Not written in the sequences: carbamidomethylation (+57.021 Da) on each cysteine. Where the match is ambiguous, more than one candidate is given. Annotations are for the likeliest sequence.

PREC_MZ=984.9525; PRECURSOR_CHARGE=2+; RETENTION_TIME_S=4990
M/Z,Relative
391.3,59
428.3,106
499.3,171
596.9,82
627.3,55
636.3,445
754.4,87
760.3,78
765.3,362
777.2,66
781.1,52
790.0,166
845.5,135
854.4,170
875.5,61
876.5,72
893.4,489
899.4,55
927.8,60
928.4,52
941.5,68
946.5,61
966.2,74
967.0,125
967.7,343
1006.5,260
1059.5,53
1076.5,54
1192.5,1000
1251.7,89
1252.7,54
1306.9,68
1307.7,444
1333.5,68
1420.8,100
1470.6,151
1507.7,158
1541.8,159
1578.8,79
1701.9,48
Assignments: y3 at 428.3, y4 at 499.3, y5 at 636.3, y6 at 765.3, y7 at 893.4, y8 at 1006.5, y9 at 1192.5, y9²⁺ at 596.9, y10 at 1307.7, y11 at 1420.8, y12 at 1507.7, y12²⁺ at 754.4, y13 at 1578.8, y13²⁺ at 790.0, y14²⁺ at 854.4, b3 at 391.3, b9 at 1076.5, b11 at 1333.5, b12 at 1470.6, b13 at 1541.8, b14 at 1701.9, y7-H2O at 875.5, y7-NH3 at 876.5, y13-H2O²⁺ at 781.1, y14-H2O²⁺ at 845.5, b7-NH3 at 760.3, b8-NH3 at 946.5, b9-NH3 at 1059.5
Leading candidate: NFEASLDWLQEHACSR(+6)
Probability correct: 99%
Mods: a heavy SILAC label on R16; Elemental formula: C78[13C]6H123N25O28S; Monoisotopic mass: 1967.8891 Da; Share of listed intensity explained: 82%; Source protein: Leucine--tRNA ligase, cytoplasmic (Lars1, Q8BMJ2); Protein positions: 562-577; Order not fixed by the main ion series: N1-F2, S15-R16

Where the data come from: Source organism: Mus musculus. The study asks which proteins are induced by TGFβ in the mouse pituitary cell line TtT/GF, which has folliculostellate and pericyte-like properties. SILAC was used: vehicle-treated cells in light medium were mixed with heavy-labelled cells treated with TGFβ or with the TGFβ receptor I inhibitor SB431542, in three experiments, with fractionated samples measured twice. Recorded for this sample: strain: TtT/GF; material: cultured cells; silac mix: vehicle (light) and TGFβ (heavy); fraction: fraction 5. Enzyme: trypsin. Recorded on LTQ Orbitrap. MS2 resolution: low (0.5 m/z tolerance).